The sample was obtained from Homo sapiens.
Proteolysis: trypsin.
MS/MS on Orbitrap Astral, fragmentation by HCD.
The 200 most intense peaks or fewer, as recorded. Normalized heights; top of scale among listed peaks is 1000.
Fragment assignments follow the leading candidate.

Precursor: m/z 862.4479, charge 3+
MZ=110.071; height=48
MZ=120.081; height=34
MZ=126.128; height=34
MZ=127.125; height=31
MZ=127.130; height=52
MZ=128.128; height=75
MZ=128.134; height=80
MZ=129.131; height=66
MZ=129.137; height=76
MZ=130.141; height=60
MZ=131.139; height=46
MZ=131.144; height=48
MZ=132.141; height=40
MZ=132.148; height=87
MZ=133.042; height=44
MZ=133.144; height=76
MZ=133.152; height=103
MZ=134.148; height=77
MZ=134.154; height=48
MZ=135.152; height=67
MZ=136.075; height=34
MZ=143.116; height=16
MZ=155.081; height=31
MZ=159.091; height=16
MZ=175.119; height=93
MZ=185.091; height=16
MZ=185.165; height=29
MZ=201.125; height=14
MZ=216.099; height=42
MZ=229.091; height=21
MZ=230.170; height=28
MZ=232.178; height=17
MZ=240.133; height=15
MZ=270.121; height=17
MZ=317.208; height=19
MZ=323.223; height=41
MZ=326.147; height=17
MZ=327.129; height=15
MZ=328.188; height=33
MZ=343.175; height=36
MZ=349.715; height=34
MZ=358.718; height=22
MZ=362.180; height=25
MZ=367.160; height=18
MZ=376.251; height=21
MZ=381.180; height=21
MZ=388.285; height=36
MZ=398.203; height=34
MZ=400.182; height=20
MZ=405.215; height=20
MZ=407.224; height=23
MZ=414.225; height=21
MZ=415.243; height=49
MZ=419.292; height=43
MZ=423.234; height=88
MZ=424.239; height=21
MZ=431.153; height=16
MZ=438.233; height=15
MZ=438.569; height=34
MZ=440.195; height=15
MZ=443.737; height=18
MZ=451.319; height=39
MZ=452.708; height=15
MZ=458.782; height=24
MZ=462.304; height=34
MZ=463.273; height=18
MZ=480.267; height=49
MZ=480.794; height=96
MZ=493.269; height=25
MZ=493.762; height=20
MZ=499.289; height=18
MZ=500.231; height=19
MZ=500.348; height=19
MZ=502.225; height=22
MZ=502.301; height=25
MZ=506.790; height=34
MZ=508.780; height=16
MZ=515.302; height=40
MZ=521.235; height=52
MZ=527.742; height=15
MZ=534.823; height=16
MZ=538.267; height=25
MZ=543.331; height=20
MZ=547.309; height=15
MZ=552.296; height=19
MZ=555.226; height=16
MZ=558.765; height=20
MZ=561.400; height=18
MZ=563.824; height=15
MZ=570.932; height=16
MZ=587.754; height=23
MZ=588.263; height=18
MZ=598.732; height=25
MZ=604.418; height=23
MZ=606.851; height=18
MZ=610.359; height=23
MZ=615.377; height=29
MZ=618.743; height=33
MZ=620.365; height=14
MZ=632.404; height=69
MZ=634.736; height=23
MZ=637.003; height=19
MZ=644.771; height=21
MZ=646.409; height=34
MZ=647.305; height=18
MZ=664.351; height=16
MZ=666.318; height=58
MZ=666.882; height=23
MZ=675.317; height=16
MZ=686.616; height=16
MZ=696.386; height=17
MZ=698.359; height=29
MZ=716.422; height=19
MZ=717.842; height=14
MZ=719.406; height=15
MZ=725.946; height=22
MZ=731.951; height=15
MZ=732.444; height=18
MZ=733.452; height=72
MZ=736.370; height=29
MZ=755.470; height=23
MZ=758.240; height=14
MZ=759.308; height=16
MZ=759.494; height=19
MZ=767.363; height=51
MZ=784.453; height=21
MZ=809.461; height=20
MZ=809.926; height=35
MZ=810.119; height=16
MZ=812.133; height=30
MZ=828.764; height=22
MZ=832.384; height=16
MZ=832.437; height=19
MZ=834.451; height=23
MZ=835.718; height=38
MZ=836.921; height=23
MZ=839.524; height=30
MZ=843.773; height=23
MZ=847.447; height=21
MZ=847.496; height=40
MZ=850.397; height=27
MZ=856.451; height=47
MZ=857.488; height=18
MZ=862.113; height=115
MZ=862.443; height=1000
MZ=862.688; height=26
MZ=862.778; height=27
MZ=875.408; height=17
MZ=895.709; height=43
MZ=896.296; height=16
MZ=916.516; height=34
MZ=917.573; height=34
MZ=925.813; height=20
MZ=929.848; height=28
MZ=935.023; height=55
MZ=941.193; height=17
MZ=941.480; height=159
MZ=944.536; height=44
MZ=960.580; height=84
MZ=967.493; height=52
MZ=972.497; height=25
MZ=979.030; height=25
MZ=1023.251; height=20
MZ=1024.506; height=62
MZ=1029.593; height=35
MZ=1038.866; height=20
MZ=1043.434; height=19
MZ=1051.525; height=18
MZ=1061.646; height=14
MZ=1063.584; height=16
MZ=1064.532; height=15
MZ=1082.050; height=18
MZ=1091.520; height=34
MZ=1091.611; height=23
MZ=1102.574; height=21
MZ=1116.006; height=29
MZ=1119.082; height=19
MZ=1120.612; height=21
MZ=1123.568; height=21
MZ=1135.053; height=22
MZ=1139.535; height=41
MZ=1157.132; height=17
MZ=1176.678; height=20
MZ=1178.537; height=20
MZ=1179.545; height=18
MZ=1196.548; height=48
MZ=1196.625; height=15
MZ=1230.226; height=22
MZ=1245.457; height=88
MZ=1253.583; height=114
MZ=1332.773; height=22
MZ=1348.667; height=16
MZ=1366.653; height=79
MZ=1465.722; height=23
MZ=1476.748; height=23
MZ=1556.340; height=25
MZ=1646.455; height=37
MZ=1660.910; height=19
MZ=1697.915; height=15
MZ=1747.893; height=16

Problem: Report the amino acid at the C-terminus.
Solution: Arginine (R)

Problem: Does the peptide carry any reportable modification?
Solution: Yes, it is modified: a TMTpro tag on the N-terminus, citrullination on R1 and carbamidomethylation on C7.

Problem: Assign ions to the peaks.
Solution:
120.081 imm(F)
126.128 reporter
127.125 reporter
127.130 reporter
128.128 reporter
128.134 reporter
129.131 reporter
129.137 reporter
130.141 reporter
131.139 reporter
131.144 reporter
132.141 reporter
132.148 reporter
133.042 imm(C(cam))
133.144 reporter
133.152 reporter
134.148 reporter
134.154 reporter
135.152 reporter
175.119 y1
201.125 SL internal
216.099 TN internal
358.718 b4-NH3++
415.243 b5-H2O++
423.234 y3
424.239 y3 isotope
462.304 b1
480.794 b6++
502.301 b2-NH3
521.235 y4-NH3
538.267 y4
552.296 b7-NH3++
604.418 a3
615.377 b3-NH3
632.404 b3
666.318 y6
666.882 b9++
675.317 y14-NH3++
716.422 b4-NH3
733.452 b4
767.363 y7
809.926 b13++
847.496 b5
856.451 prec-H2O+++
862.443 prec+++
862.778 prec+++ isotope
960.580 b6
967.493 y9
1024.506 y10
1082.050 b19++
1120.612 b7
1123.568 b20-H2O++
1139.535 y11
1178.537 y12-H2O
1179.545 y12-H2O isotope
1196.548 y12
1253.583 y13
1332.773 b9
1348.667 y14-H2O
1366.653 y14
1465.722 y15

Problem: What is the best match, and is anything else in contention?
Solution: [TMTpro]-R[Deamidated]GITNLC[Carbamidomethyl]VIGGDGSLTGADTFR
Match confidence: 90%
Lower-ranked matches: none

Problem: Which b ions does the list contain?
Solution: b1, b3, b4, b5, b6, b7, b9, b13 and b19.

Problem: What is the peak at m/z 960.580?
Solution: Identity of m/z 960.580: b6 - the first 6 residues (RGITNL), charge 1+.

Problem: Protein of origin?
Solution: ATP-dependent 6-phosphofructokinase, muscle type (PFKM, P08237), residues 108 to 129.

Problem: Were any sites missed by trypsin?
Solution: It has none.